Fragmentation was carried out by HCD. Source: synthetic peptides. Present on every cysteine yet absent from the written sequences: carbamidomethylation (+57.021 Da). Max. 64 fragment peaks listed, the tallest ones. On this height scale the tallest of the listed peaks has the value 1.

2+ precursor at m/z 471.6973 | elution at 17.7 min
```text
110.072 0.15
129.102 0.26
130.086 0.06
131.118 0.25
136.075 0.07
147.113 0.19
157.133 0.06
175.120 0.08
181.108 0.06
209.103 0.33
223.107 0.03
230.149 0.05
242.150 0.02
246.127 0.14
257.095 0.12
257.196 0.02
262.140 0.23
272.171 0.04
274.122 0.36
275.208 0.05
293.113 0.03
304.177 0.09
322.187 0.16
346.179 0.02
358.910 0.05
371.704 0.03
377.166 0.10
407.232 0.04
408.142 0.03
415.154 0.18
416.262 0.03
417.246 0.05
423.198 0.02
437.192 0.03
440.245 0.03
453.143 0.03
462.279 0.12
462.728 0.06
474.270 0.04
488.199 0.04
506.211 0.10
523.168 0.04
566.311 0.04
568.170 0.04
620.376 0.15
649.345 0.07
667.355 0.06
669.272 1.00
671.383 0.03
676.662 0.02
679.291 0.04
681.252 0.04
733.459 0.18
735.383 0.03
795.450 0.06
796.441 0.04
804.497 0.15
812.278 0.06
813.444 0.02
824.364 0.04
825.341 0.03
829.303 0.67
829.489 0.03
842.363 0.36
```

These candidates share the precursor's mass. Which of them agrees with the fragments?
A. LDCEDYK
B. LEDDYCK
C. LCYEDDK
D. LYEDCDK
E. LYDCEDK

The answer is C. Totals of matched b and y ions: 3 for A, 3 for B, 9 for C, 5 for D and 5 for E.

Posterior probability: 0.99
Ions assigned:
| m/z | ion |
|---|---|
| 129.102 | y1-H2O |
| 130.086 | y1-NH3 |
| 136.075 | imm(Y) |
| 147.113 | y1 |
| 246.127 | a2 |
| 262.140 | y2 |
| 274.122 | b2 |
| 293.113 | internal YE |
| 377.166 | y3 |
| 408.142 | internal YED |
| 415.154 | y6++ |
| 453.143 | internal CYE |
| 488.199 | y4-H2O |
| 506.211 | y4 |
| 523.168 | internal YEDD |
| 568.170 | internal CYED |
| 669.272 | y5 |
| 681.252 | b5 |
| 812.278 | y6-NH3 |
| 829.303 | y6 |